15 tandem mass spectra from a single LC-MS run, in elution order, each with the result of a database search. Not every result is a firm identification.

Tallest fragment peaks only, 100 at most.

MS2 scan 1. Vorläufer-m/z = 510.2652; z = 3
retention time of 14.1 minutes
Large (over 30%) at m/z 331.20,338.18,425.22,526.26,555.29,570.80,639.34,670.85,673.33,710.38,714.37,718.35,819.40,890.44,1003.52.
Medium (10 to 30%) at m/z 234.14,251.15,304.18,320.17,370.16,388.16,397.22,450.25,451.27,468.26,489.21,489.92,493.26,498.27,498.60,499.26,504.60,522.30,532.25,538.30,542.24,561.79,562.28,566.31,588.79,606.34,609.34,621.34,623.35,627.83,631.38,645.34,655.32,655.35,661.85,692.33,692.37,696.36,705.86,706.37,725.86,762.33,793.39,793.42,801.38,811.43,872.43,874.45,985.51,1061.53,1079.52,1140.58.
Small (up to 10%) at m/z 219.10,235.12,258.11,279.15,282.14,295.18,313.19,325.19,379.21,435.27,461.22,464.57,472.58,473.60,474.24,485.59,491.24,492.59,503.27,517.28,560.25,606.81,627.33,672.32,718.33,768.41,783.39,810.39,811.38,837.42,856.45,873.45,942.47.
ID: TSSIHLATYSHP[Oxidation]AK
Estimated probability: 70%
What each peak is: 714.37 = y13++, 890.44 = y8, 570.80 = y10++, 331.20 = y3, 718.35 = y6, 1003.52 = y9, 819.40 = y7, 338.18 = SIH internal, 670.85 = y12++, 425.22 = SSIH internal, 526.26 = b5, 710.38 = b7, 639.34 = b6, 555.29 = y5, 251.15 = IH internal, 811.43 = b8, 985.51 = y9-H2O, 1140.58 = y10, 498.27 = a5, 692.37 = b7-H2O, 450.25 = y4-H2O, 872.43 = y8-H2O, 1061.53 = b10, 793.42 = b8-H2O, 562.28 = y10-NH3++, 451.27 = SIHL internal, 320.17 = b6++, 468.26 = y4, 397.22 = b8-H2O++, 504.60 = parent-NH3+++, 493.26 = y9-H2O++, 801.38 = y7-H2O, 705.86 = y13-NH3++, 561.79 = y10-H2O++, 489.21 = TYSH internal, 627.83 = y11++ iso1, 661.85 = y12-H2O++, 621.34 = b6-H2O, 313.19 = y3-H2O, 435.27 = IHLA internal, 258.11 = b3-H2O, 627.33 = y11++

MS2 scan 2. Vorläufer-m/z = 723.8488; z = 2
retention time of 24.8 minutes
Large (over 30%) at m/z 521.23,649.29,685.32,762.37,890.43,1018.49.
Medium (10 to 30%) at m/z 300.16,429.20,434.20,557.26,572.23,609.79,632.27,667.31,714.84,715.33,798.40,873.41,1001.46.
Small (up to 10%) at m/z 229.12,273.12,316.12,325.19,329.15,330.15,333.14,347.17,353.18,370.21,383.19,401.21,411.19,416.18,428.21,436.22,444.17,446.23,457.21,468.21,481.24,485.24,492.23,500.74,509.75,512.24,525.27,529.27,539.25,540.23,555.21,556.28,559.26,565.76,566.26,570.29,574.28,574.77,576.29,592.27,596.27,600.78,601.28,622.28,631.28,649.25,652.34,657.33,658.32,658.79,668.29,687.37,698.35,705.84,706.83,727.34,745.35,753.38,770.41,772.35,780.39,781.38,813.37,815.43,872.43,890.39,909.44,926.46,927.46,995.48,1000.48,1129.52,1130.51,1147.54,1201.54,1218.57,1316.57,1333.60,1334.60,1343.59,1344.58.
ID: unassigned

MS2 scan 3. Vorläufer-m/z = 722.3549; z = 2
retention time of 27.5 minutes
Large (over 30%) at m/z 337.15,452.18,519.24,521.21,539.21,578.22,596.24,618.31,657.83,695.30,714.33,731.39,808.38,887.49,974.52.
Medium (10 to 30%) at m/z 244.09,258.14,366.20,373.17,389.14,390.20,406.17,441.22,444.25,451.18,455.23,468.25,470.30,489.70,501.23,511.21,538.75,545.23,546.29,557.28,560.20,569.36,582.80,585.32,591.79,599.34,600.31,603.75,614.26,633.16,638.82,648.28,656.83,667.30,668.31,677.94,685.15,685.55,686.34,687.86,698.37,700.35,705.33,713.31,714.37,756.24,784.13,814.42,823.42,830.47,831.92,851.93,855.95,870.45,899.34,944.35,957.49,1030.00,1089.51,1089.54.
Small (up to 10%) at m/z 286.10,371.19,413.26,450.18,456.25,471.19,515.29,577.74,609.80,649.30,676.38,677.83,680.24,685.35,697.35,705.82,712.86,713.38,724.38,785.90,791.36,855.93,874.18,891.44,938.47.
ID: unknown

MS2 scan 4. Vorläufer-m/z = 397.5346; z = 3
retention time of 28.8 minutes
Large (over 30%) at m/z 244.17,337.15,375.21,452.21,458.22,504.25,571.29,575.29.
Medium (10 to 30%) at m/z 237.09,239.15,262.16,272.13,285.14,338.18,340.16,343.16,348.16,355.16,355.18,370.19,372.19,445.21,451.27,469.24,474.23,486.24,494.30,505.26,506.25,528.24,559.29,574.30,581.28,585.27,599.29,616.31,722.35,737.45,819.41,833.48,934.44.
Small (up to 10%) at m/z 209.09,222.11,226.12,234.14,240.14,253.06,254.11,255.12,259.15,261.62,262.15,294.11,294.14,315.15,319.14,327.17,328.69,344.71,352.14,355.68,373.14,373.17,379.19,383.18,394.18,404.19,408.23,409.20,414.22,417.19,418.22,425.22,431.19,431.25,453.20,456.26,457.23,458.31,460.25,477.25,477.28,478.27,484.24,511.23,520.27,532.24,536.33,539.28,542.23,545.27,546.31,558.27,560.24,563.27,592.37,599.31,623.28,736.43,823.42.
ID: no confident match

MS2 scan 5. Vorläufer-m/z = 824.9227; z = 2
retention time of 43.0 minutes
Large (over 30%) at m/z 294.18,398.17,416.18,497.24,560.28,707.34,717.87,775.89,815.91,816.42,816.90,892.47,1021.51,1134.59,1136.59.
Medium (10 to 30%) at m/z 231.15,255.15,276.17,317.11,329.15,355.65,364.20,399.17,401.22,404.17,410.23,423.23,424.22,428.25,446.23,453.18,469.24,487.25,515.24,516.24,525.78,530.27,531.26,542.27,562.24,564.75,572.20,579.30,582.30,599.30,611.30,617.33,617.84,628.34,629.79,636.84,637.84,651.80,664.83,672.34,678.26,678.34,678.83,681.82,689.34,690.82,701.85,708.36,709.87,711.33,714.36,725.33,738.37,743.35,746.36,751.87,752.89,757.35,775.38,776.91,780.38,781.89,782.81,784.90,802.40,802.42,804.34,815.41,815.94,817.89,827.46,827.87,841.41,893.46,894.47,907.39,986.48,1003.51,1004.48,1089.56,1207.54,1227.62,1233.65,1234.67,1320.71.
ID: VDNSVIEK[Carbamidomethyl]FHEFK
Estimated probability: 75%
What each peak is: 398.17 = b4-H2O, 1134.59 = y8, 560.28 = y4, 717.87 = y11++, 892.47 = y6, 497.24 = b5-H2O, 1021.51 = y7, 816.42 = parent-NH3++, 775.89 = y12++ iso1, 416.18 = b4, 707.34 = y5, 815.91 = parent-H2O++, 294.18 = y2, 775.38 = y12++, 329.15 = b3, 751.87 = b12++, 423.23 = y3, 617.33 = y9++, 628.34 = b6, 1003.51 = y7-H2O, 487.25 = a5, 428.25 = IEK[Carbamidomethyl] internal, 276.17 = y2-H2O, 599.30 = EK[Carbamidomethyl]FH internal, 1320.71 = y10, 678.34 = b11++, 689.34 = y5-H2O, 743.35 = b12-NH3++, 515.24 = b5, 1089.56 = b9, 611.30 = b6-NH3, 1004.48 = y7-NH3, 542.27 = y4-H2O, 1233.65 = y9

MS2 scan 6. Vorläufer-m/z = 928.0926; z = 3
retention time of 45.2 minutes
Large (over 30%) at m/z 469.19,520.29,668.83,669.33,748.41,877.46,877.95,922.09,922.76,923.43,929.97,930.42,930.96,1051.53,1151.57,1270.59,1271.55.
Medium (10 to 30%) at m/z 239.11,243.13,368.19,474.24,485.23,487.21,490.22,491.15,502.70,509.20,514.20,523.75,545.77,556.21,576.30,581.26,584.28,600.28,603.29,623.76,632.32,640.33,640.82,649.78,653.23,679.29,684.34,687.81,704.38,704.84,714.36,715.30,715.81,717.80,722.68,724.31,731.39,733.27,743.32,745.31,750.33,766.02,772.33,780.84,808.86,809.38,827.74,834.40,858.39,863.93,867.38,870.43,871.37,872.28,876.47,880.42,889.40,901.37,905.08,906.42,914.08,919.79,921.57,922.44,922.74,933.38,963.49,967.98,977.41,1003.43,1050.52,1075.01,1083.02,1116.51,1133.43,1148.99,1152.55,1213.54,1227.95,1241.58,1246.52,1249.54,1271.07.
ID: ELDEMN[Deamidated]DRLEEAGGATSSQVEMNKK
Estimated probability: 45%
Could also be: EIDEMN[Deamidated]DRLEEAGGATSSQVEMNKK, probability 45%
These differ only by I and L, which have the same mass.
What each peak is for the leading candidate: 922.09 = parent-H2O+++, 520.29 = y4, 748.41 = y6, 1270.59 = y23++, 1051.53 = y9 iso1, 469.19 = b4-H2O, 668.83 = y13++, 1151.57 = y10, 1050.52 = y9, 1246.52 = b10, 623.76 = b10++, 632.32 = y5-NH3, 576.30 = y10++, 963.49 = y8, 743.32 = b13-H2O++, 1083.02 = y20++, 502.70 = b8++, 780.84 = b14++, 901.37 = b17-H2O++, 679.29 = b11-H2O++, 715.81 = b12-NH3++ iso1, 603.29 = y11-NH3++, 733.27 = b6, 640.33 = y12++, 967.98 = y18++, 715.30 = b12-NH3++, 243.13 = b2, 772.33 = b14-NH3++, 876.47 = y7

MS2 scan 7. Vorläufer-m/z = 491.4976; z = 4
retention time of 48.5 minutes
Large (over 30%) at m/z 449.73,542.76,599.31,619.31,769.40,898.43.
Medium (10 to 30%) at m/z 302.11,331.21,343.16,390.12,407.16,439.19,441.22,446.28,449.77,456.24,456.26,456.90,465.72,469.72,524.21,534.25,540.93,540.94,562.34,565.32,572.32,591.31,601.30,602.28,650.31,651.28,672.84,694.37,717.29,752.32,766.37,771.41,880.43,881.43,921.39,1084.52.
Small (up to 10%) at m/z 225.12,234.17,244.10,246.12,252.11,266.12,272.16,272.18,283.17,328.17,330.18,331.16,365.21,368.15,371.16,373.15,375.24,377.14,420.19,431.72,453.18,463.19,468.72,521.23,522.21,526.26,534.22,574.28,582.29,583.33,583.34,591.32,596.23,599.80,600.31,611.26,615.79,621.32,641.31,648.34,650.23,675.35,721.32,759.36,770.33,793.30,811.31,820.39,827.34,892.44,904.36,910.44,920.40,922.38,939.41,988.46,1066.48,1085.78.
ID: LVN[Deamidated]QYFLWEGEHNGKK
Estimated probability: 75%
Could also be: LVNQ[Deamidated]YFLWEGEHNGKK, probability 20%
These differ only in where the modification sits.
What each peak is for the leading candidate: 769.40 = y7, 898.43 = y8, 542.76 = y9++, 619.31 = b5, 599.31 = y10++, 449.73 = y8++, 1084.52 = y9, 534.25 = y9-NH3++, 881.43 = y8-NH3, 672.84 = y11++, 602.28 = b5-NH3, 456.24 = b4, 601.30 = b5-H2O, 407.16 = N[Deamidated]QY internal, 880.43 = y8-H2O, 343.16 = VN[Deamidated]Q internal, 441.22 = y8-NH3++, 694.37 = y6-H2O, 446.28 = y4, 766.37 = b6, 591.32 = a5, 252.11 = HN internal, 759.36 = b12++, 453.18 = EGEH internal, 583.33 = y5

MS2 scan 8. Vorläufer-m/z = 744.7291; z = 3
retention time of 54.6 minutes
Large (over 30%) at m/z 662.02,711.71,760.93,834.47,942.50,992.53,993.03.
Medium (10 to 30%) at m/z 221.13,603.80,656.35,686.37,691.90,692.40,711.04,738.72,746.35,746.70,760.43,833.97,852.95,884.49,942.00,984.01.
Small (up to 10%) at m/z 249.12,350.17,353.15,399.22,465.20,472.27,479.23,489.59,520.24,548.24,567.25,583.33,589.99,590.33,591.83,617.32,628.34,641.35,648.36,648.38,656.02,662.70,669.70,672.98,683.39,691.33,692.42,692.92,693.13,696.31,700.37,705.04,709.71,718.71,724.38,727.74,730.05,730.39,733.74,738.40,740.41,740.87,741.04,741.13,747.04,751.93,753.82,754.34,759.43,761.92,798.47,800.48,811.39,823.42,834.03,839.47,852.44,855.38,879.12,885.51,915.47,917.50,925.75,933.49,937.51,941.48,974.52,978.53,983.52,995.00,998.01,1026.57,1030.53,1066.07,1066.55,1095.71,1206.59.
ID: TFTDTFHSLRPEKPWT[Formyl]IK
Estimated probability: 50%
Could also be: TFTDTFHSLRPEKPWTIK[Formyl], probability 30%; TFTDTFHSLRPEK[Formyl]PWTIK, probability 5%
These differ only in where the modification sits.
What each peak is for the leading candidate: 993.03 = y16++ iso1, 992.53 = y16++, 662.02 = y16+++, 942.50 = y15++ iso1, 834.47 = y13++ iso1, 760.93 = y12++ iso1, 760.43 = y12++, 738.72 = parent-H2O+++, 942.00 = y15++, 884.49 = y14++, 221.13 = a2, 692.40 = y11++ iso1, 833.97 = y13++, 691.90 = y11++, 711.04 = y17+++, 984.01 = y16-NH3++, 603.80 = b10++, 1026.57 = y8, 249.12 = b2, 548.24 = b5-H2O, 800.48 = y6, 465.20 = b4, 628.34 = y15+++, 583.33 = y9-NH3++, 1066.07 = y17++, 1206.59 = b10, 933.49 = y15-NH3++, 648.38 = y10++, 591.83 = y9++, 983.52 = y16-H2O++, 350.17 = b3, 751.93 = y12-NH3++, 683.39 = y11-NH3++

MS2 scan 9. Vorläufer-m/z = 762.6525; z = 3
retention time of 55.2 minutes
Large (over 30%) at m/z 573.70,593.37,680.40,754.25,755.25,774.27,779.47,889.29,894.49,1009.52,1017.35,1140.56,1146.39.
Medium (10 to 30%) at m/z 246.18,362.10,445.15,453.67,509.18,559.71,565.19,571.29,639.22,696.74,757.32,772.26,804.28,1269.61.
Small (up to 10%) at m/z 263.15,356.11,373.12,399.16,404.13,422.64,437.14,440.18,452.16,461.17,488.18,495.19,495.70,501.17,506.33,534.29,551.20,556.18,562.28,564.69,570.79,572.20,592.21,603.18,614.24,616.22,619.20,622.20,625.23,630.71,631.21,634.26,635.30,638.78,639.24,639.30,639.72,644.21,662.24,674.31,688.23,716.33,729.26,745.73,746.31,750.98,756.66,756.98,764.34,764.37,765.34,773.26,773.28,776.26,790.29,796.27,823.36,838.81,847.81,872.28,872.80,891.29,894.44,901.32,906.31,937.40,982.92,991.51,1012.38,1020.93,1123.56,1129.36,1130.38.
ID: NMGHSSC[Carbamidomethyl]DQEM[Oxidation]TDVT[Dehydrated]SFITK
Estimated probability: 10%
Could also be: NMGHSSC[Carbamidomethyl]DQEM[Oxidation]TDVTSFIT[Dehydrated]K, probability 10%; NMGHSSC[Carbamidomethyl]DQEM[Oxidation]TDVTS[Dehydrated]FITK, probability 5%
These differ only in where the modification sits.
What each peak is for the leading candidate: 573.70 = b10++, 1140.56 = y10, 1017.35 = b9, 889.29 = b8, 774.27 = b7, 1146.39 = b10, 755.25 = b13++, 509.18 = b9++, 445.15 = b8++, 565.19 = b10-NH3++, 757.32 = parent-NH3+++ iso1, 1269.61 = y11, 1020.93 = y18++, 756.66 = parent-H2O+++, 570.79 = y10++, 614.24 = b6, 440.18 = b4, 564.69 = b10-H2O++, 635.30 = y11++, 404.13 = C[Carbamidomethyl]DQ internal, 756.98 = parent-NH3+++, 1129.36 = b10-NH3, 796.27 = b14-NH3++

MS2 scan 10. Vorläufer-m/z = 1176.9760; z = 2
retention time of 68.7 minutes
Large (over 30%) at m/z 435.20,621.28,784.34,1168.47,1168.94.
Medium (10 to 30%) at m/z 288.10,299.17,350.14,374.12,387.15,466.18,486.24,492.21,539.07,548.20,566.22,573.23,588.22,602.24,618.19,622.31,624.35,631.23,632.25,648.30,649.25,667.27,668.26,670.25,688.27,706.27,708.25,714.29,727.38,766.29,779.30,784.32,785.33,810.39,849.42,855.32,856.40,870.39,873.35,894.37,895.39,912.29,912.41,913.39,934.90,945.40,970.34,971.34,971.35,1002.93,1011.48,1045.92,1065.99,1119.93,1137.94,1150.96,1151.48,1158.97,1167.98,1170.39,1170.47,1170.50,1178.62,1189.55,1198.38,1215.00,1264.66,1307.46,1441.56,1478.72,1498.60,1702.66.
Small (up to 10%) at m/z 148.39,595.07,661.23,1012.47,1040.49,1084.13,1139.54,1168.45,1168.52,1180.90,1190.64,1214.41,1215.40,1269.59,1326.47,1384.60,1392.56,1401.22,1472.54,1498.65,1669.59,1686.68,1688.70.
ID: unknown

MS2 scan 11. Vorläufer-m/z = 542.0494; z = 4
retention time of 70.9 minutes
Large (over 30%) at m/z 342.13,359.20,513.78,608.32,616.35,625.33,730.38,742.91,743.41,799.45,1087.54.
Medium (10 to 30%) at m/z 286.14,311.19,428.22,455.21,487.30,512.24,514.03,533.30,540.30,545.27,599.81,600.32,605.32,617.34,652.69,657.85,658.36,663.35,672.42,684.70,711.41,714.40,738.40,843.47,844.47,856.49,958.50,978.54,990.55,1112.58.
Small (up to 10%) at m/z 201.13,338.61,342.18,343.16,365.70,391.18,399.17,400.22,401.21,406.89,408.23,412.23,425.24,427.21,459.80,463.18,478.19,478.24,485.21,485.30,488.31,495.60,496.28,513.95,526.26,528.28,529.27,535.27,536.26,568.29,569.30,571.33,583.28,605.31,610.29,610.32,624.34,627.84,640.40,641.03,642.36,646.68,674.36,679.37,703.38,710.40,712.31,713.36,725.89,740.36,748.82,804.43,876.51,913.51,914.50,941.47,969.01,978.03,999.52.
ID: no reliable match

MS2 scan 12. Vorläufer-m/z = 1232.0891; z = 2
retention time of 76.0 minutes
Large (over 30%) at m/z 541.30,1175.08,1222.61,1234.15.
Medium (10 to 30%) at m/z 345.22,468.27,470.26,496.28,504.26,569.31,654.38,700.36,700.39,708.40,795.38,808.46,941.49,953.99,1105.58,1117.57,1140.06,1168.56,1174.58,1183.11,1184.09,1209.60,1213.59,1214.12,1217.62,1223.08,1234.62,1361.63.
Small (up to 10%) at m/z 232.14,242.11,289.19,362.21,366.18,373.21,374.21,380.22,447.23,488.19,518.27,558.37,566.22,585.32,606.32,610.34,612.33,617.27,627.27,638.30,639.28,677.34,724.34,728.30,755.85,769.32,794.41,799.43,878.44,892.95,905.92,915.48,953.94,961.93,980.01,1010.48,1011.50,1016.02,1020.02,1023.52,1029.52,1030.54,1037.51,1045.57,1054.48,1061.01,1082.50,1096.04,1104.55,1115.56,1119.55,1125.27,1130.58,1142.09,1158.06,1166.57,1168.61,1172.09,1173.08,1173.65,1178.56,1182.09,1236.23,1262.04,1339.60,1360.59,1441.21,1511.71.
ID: no peptide assigned

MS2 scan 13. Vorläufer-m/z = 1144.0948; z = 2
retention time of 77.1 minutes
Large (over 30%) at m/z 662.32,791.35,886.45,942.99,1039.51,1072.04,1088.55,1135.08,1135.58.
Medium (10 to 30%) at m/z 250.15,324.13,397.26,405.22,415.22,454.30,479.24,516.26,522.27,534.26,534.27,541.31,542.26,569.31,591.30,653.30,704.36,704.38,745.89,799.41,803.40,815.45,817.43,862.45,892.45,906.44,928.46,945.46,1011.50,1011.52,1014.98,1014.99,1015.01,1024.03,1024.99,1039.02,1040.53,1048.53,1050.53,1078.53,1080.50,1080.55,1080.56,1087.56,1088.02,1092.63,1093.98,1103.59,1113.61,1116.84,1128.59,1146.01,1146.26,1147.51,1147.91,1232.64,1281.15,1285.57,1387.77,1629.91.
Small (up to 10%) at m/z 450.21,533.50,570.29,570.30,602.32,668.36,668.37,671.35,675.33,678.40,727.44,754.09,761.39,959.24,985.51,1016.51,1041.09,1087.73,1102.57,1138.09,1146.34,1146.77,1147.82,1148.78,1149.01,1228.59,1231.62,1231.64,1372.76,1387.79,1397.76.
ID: IPGHEGIGEIVELGSMVGN[Deamidated]HLK
Estimated probability: 95%
What each peak is: 1135.58 = parent-NH3++, 1039.51 = y10-NH3, 1135.08 = parent-H2O++, 886.45 = y8, 799.41 = y7, 516.26 = b5-H2O, 405.22 = b4, 250.15 = b3-H2O, 569.31 = y5, 1039.02 = y20++, 1078.53 = y21-H2O++, 704.38 = b7, 1087.56 = y21++, 534.27 = b5, 397.26 = y3, 591.30 = b6, 985.51 = b10-H2O, 1397.76 = y13, 761.39 = b8, 1102.57 = b11, 668.37 = y6, 1231.64 = b12

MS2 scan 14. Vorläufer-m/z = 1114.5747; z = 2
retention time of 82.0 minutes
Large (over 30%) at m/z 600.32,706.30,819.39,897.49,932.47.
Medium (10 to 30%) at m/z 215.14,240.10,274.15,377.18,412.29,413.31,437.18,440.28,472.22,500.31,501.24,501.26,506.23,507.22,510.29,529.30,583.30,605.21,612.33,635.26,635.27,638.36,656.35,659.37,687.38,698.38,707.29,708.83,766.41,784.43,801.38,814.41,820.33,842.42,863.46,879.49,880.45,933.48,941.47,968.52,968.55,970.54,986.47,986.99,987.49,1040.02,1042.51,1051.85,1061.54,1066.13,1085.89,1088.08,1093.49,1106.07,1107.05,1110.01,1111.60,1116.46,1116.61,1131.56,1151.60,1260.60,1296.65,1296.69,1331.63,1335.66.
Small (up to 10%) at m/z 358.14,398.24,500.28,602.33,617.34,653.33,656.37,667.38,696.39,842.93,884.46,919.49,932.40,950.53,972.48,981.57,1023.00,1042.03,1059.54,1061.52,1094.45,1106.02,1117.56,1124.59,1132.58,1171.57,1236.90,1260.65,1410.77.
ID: unidentified

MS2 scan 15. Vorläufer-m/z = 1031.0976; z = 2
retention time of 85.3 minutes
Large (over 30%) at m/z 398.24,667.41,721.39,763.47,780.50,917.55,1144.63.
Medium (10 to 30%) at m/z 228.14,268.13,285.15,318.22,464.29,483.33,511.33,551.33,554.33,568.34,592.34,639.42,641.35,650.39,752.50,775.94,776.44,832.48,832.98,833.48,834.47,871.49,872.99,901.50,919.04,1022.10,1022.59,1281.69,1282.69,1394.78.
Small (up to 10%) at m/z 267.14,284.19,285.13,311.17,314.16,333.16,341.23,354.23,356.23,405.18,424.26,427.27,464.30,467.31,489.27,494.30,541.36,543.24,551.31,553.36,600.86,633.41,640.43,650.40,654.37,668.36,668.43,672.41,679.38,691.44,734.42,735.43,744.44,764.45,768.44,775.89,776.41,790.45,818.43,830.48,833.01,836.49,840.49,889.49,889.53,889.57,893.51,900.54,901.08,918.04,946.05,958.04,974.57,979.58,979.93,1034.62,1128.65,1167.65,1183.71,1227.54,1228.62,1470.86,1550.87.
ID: NIGIIGVLHPNVIEQFGLK
Estimated probability: 99%
What each peak is: 917.55 = b9, 1144.63 = y10, 667.41 = b7, 398.24 = b4, 721.39 = y6, 763.47 = b8-NH3, 780.50 = b8, 650.39 = b7-NH3, 1022.59 = parent-NH3++, 568.34 = b6, 833.48 = y15++ iso2, 752.50 = a8, 776.44 = y14++ iso1, 1282.69 = y11 iso1, 1281.69 = y11, 592.34 = y5, 775.94 = y14++, 832.98 = y15++ iso1, 641.35 = y11++, 228.14 = b2, 1394.78 = y12, 511.33 = b5, 464.29 = y4, 1022.10 = parent-H2O++, 639.42 = a7, 832.48 = y15++, 483.33 = a5, 901.50 = b17++, 268.13 = b3-NH3, 834.47 = y7, 872.99 = b16++, 405.18 = EQF internal, 551.31 = b6-NH3, 424.26 = PNVI internal, 735.43 = b14++, 958.04 = b18++, 790.45 = b15-H2O++, 900.54 = b9-NH3, 1128.65 = b11, 1550.87 = y14, 311.17 = PNV internal, 494.30 = b5-NH3, 267.14 = b3-H2O

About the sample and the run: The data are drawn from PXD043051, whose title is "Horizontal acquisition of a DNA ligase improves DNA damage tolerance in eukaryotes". Organism of origin: Adineta vaga. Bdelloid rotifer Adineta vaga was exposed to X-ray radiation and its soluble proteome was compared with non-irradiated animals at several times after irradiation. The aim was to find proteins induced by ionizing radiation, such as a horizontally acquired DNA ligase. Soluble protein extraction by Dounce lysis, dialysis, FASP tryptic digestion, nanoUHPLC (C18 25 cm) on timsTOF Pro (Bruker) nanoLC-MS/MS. Sample conditions: material: whole animal soluble protein extract. The peptides result from digestion with trypsin. Measured on timsTOF Pro.